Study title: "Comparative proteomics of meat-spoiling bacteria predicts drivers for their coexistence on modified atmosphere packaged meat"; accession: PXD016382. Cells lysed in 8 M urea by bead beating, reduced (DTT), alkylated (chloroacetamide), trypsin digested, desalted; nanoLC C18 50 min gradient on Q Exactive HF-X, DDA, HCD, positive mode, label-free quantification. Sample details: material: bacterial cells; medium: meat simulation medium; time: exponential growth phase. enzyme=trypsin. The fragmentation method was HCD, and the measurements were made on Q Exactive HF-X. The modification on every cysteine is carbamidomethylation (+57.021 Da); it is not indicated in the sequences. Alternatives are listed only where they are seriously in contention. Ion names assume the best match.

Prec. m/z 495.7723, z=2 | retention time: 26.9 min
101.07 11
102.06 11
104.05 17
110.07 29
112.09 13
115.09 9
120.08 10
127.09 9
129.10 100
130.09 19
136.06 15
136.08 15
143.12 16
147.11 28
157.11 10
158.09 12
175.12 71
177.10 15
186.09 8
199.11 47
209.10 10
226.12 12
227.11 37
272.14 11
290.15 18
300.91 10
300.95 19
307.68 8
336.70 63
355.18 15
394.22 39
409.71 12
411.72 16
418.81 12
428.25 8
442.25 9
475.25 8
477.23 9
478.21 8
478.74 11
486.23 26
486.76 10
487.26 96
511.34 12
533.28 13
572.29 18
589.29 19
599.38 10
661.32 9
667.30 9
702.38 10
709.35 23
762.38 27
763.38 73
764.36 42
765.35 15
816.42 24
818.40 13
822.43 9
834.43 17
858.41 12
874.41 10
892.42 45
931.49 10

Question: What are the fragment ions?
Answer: y1 +R at 175.12, y7 at 834.43, b4 at 475.25, b5 +N at 589.29, b6 +I at 702.38, b7 +N at 816.42, y1-H2O at 157.11, y1-NH3 at 158.09, y2-NH3 at 272.14, p-NH3++ at 487.26, imm. R-NH3 at 112.09, imm. F at 120.08

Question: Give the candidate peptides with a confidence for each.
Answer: RGFNNINR, probability 0.98

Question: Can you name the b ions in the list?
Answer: b4, b5, b6 and b7.

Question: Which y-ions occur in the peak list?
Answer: y1 and y7.

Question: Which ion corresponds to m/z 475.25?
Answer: The peak at m/z 475.25 is the ion b4, which here means the first 4 residues (RGFN), charge 1+.